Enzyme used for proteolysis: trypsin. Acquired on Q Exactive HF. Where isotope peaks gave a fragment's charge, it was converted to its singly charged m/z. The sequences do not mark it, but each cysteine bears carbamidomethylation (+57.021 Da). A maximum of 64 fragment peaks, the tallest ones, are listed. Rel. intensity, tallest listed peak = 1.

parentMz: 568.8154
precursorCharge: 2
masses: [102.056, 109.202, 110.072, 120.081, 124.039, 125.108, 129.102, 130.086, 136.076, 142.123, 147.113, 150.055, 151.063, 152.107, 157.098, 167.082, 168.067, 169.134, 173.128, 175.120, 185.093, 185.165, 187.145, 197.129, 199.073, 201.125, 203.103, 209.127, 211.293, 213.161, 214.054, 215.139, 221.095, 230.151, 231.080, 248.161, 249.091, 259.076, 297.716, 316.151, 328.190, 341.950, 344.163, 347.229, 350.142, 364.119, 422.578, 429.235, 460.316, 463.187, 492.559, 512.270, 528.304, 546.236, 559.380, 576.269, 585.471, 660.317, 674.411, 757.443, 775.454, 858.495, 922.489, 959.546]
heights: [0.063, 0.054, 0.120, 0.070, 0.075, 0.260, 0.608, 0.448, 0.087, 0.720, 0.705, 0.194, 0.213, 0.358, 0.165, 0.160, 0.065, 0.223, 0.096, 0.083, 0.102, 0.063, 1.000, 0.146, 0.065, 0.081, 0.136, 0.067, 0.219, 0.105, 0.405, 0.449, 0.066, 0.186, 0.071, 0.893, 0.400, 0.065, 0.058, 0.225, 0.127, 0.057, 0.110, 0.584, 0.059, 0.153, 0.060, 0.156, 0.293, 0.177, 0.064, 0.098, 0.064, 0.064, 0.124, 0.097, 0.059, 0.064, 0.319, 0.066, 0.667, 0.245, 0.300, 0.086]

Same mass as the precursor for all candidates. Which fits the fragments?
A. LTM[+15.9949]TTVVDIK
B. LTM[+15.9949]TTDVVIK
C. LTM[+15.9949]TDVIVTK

C, which is LTM[+15.9949]TDVIVTK. Ion types: b and y; matched: 6 for A, 6 for B and 10 for C.

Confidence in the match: high, 99%
Annotated peaks:
147.113 → y1
248.161 → y2
347.229 → y3
460.316 → y4
559.380 → y5
674.411 → y6
775.454 → y7
922.489 → y8
512.270 → y9²⁺
215.139 → b2
129.102 → y1-H2O
130.086 → y1-NH3
230.151 → y2-H2O
757.443 → y7-H2O
858.495 → y8-CH4SO
959.546 → y9-CH4SO
197.129 → b2-H2O
344.163 → b3-H2O
187.145 → a2
173.128 → internal-VT-CO
185.165 → internal-VI-CO
201.125 → internal-VT
213.161 → internal-VI
221.095 → internal-TM[+15.9949]-CO
231.080 → internal-TM[+15.9949]-H2O
249.091 → internal-TM[+15.9949]
316.151 → internal-TDV
364.119 → internal-M[+15.9949]TD
429.235 → internal-TDVI
463.187 → internal-M[+15.9949]TDV